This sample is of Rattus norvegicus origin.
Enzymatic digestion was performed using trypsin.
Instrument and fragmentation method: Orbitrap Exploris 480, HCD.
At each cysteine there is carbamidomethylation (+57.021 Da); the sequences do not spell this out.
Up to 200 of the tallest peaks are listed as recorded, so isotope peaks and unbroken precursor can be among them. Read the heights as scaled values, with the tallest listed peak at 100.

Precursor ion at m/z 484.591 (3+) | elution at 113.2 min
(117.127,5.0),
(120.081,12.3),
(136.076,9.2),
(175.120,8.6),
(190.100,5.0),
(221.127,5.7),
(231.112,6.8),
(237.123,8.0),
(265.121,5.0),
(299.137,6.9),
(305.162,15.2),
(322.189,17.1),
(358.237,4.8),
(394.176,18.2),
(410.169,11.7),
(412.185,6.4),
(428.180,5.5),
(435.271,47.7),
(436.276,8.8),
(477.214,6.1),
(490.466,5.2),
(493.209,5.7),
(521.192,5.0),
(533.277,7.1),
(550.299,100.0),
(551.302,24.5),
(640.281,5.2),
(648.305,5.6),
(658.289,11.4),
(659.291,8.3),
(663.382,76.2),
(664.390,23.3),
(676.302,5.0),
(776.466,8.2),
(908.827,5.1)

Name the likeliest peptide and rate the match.
FTYYTILDIFR
P(correct): 0.99
Could also be: none found

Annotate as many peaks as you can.
550.299: y4, 663.382: y5, 435.271: y3, 551.302: y4 M+1, 664.390: y5 M+1, 394.176: b3-H2O, 322.189: y2, 305.162: y2-NH3, 120.081: F immonium, 410.169: TYY-H2O internal, 658.289: b5-H2O, 136.076: Y immonium, 436.276: y3 M+1, 175.120: y1, 659.291: b5-H2O M+1, 776.466: y6, 533.277: y4-NH3, 231.112: b2-H2O, 412.185: b3, 221.127: a2, 648.305: a5, 428.180: TYY internal, 676.302: b5